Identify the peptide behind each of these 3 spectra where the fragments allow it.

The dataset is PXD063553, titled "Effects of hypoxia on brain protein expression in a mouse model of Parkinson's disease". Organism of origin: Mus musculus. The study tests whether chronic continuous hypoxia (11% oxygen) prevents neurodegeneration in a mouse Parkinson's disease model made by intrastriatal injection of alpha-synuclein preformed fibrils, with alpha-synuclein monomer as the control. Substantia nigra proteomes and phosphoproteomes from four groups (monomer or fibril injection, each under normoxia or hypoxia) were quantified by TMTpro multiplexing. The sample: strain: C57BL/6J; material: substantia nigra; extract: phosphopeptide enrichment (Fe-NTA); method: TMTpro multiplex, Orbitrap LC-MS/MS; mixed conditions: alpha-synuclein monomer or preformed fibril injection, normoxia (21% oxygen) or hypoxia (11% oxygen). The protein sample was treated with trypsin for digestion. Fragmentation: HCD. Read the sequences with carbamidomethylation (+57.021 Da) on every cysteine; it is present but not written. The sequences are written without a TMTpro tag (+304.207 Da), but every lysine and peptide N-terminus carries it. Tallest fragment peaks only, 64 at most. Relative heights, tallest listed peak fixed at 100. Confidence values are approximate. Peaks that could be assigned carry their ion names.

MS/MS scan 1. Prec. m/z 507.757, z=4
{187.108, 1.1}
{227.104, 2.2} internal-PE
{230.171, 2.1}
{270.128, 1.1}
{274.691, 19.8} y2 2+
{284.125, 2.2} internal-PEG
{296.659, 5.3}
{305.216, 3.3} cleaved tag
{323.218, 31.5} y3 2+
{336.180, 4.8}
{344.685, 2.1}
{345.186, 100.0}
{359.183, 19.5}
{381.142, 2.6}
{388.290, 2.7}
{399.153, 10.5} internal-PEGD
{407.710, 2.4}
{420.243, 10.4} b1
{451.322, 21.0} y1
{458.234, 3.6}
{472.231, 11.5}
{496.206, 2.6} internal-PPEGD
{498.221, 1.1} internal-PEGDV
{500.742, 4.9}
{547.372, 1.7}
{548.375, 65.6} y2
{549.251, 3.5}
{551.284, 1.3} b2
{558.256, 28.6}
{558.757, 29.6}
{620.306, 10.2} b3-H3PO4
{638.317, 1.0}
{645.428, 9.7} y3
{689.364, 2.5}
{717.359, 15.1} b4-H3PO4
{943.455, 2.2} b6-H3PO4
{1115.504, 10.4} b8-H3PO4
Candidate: DMS(+79.97)PPEGDVAPPK
How sure: very high, 99%
Next best: none close
Bonds covered: 5 of 12
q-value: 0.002
Taxon: Mus musculus

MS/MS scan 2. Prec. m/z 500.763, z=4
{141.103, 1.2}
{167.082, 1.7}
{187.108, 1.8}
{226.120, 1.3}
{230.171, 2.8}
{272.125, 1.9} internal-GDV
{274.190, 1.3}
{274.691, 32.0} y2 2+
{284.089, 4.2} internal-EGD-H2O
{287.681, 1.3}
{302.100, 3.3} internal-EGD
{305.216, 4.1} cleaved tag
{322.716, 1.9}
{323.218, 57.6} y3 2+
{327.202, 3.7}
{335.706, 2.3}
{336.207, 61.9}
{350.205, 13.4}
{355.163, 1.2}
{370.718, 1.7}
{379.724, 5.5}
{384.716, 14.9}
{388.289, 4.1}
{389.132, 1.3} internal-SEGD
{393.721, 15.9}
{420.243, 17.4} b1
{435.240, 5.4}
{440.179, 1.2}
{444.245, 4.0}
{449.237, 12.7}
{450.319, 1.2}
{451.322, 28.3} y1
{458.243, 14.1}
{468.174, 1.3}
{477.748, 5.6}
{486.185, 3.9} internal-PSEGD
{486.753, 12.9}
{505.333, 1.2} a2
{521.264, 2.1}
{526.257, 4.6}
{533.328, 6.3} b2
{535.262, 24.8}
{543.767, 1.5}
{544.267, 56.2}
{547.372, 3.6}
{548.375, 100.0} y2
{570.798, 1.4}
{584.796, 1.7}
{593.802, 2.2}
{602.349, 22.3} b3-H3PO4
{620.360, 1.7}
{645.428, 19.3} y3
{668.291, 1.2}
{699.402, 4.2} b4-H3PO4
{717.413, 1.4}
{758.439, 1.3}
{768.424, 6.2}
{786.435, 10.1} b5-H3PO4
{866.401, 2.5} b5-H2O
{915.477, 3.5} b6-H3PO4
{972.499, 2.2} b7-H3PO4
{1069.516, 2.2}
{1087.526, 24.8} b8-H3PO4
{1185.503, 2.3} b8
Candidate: DLS(+79.97)PSEGDVAPPK
How sure: low, 60%
Next best: DLSPS(+79.97)EGDVAPPK, very low, 35%
Taxon: Mus musculus

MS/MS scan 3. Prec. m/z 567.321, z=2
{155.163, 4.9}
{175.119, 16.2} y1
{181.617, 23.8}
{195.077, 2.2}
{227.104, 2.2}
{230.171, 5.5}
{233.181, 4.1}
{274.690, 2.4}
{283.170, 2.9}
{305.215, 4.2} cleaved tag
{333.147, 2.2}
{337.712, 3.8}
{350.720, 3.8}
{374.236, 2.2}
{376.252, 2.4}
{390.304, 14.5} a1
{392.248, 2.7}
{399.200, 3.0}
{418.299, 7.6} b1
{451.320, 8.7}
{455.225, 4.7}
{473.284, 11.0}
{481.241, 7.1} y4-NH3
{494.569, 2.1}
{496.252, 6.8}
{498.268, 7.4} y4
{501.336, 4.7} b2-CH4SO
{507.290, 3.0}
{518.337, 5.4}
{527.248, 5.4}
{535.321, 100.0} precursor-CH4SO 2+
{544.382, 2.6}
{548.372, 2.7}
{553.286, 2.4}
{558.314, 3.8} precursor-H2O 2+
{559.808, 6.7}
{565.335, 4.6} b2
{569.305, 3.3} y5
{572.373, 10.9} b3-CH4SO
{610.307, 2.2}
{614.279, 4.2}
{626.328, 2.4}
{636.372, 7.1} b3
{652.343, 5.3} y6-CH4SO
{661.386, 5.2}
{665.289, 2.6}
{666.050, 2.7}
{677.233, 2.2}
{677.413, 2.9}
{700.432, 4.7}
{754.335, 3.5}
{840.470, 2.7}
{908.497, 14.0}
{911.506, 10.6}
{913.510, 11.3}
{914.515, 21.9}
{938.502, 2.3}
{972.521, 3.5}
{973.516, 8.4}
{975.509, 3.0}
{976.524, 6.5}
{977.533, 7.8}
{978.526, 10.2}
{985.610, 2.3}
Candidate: IM(+15.99)APPER
How sure: high, 95%
Next best: none close
Bonds covered: 4 of 6
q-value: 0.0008
Taxon: Mus musculus